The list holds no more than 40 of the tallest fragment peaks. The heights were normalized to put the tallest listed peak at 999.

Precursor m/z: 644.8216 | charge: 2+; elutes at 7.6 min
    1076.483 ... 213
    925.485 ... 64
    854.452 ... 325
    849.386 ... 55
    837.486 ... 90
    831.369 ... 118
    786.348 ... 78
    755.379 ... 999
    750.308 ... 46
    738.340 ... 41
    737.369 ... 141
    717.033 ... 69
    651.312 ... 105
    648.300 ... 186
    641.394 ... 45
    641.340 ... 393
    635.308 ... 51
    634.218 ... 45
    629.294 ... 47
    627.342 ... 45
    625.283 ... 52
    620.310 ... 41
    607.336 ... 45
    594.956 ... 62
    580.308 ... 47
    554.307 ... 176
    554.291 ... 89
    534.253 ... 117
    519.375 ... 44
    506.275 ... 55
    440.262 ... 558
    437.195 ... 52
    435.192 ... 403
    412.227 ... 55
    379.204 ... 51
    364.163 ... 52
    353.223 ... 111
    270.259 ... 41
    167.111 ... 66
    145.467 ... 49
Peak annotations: b4 = 435.192; y4 = 440.262; b5 = 534.253; y5 = 554.307; a6 = 620.310; y6 = 641.340; b6 = 648.300; y7-H2O = 737.369; y7 = 755.379; b8-H2O = 831.369; b8 = 849.386; y8 = 854.452; y9 = 925.485; y10 = 1076.483
Matches:
- LVC(triox)AVNSNPPAR (confidence 0.90)
Modifications: trioxidation on C3 | Formula: C52H89N17O19S

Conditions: The biological material was derived from Homo sapiens. Protease for the digest: trypsin. The instrument in this experiment was timsTOF Pro; ions were fragmented by CID.